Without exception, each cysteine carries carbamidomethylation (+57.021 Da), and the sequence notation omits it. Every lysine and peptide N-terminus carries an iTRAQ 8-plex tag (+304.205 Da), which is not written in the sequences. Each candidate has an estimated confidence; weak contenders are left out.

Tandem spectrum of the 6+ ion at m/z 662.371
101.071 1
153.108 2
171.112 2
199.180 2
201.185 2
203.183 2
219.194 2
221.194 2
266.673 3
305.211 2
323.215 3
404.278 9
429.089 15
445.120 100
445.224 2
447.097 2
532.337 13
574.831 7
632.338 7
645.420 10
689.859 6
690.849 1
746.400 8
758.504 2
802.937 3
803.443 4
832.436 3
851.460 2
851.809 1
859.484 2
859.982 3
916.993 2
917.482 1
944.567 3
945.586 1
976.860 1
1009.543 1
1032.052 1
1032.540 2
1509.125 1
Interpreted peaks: y10++ 574.83; y11++ 632.34; y12++ 689.86; y13++ 746.40; y14++ 802.94; y15++ 859.48; y16++ 916.99; y18++ 1032.05; y20+++ 851.46; y24+++ 976.86; b1 404.28; b2 532.34; b3 645.42; b4 758.50; b6 944.57; immonium Q 101.07; cleaved tag 305.21; y14++ isotope 803.44; y20+++ isotope 851.81; y15++ isotope 859.98; y16++ isotope 917.48; b6 isotope 945.59; y18++ isotope 1032.54
Call: VQLLADPTGAFGKETDLLLDDSLVSLFGNRR
Est. probability: 99%
Chemical formula: C163[13C]14H290N46[15N]2O54 | Theoretical neutral mass: 3968.1832 Da | Bonds covered: 15 of 30 | From protein: Peroxiredoxin-5, mitochondrial (Prdx5, Q9R063) | Observed mass: 3968.182 Da

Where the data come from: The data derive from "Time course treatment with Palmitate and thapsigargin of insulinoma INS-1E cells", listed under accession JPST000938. The origin of the sample is Rattus rattus. Recorded for this sample: material: INS-1E insulinoma cells; strain: INS-1E. Proteolysis: trypsin. Spectra were recorded on LTQ Orbitrap Velos using HCD fragmentation.